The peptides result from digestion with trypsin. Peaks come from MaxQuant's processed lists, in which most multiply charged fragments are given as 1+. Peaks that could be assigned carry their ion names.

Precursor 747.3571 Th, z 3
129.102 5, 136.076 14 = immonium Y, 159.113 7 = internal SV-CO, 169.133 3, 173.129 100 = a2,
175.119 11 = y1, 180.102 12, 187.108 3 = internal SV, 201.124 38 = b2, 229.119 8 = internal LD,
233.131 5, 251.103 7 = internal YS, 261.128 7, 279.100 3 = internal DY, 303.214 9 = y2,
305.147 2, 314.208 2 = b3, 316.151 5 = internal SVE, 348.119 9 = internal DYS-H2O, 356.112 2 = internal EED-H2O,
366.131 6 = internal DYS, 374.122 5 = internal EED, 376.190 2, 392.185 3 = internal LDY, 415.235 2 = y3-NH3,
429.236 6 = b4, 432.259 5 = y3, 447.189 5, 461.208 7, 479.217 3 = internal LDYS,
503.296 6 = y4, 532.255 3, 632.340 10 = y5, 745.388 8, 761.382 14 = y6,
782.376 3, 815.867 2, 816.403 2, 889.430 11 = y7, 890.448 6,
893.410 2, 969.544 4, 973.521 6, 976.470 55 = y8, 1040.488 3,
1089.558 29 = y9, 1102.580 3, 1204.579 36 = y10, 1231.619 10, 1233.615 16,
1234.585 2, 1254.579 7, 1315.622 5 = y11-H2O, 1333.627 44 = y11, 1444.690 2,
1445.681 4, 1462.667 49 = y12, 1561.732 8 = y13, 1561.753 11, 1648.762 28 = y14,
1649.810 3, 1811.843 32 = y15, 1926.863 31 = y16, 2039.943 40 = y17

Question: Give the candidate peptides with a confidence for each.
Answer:
* SILDYSVEEDLSQEEAEKR, probability 99%

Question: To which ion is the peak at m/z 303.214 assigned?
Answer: The peak at m/z 303.214 is assigned to y2, which represents the last 2 residues (KR), charge 1+.

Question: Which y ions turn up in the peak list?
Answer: y1, y2, y3, y4, y5, y6, y7, y8, y9, y10, y11, y12, y13, y14, y15, y16 and y17.

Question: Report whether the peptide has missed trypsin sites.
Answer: 1, after K18.

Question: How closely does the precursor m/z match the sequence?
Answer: Since the calculated m/z is 747.3570, the error works out to +0.1 ppm.